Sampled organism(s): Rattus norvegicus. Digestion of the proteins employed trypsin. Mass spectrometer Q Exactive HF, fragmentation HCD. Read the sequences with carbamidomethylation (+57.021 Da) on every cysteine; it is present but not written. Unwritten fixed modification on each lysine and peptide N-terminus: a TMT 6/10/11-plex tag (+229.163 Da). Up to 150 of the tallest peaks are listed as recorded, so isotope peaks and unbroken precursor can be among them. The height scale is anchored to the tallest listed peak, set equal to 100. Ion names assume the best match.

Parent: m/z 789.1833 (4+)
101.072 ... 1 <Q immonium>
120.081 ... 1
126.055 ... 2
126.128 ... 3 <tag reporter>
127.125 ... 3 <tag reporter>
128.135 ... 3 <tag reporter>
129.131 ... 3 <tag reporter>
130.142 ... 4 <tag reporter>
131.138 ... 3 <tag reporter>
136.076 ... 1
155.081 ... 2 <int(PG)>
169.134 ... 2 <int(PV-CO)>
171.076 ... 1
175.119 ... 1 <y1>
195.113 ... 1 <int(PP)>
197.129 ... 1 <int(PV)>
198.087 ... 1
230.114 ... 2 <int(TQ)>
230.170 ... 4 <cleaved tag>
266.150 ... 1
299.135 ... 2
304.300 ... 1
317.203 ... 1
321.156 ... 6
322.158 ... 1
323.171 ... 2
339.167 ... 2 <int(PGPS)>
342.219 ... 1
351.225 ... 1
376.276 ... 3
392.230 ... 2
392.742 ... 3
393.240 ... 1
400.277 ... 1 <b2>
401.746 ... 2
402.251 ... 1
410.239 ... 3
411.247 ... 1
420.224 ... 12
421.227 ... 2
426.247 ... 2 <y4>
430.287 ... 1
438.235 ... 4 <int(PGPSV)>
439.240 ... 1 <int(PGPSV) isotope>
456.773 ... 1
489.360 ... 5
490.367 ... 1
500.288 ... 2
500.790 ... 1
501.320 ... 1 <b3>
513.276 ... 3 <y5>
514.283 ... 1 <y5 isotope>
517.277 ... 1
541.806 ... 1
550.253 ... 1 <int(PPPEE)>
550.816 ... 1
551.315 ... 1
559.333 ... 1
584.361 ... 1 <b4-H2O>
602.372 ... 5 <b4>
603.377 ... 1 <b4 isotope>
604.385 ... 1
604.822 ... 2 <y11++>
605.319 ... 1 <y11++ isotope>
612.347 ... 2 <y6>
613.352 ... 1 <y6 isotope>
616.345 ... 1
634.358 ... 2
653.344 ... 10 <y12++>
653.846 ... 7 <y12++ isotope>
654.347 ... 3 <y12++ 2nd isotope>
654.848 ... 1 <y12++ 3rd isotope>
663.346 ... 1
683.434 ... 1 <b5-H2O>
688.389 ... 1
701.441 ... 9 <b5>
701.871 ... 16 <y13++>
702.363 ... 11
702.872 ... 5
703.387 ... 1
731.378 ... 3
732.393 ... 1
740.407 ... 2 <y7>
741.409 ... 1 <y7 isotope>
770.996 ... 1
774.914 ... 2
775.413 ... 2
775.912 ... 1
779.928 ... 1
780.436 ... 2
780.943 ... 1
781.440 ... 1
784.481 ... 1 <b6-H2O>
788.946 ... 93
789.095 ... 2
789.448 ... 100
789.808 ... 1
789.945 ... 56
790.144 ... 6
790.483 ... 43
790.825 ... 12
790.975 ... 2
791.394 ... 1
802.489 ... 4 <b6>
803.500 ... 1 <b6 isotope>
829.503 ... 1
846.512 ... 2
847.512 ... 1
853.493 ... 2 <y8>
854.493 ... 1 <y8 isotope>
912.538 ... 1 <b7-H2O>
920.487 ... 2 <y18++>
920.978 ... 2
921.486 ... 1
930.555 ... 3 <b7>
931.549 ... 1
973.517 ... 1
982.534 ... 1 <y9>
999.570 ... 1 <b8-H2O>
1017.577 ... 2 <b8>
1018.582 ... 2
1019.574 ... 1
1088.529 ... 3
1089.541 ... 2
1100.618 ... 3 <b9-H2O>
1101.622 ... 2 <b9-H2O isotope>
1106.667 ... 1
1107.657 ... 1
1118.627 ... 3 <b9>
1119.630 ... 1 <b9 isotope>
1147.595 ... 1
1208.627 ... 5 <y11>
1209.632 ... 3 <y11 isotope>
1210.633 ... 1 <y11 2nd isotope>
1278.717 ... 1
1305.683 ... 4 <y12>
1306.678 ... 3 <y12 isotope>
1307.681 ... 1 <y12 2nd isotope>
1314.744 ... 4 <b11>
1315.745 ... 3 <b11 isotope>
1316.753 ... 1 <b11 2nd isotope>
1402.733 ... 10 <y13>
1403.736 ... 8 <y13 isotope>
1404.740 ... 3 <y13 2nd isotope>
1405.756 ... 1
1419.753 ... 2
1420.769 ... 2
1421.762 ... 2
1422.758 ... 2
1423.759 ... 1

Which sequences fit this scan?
{"AVTTVTQSTPVPGPSVPPPEELQVSPGPR": "very strong"}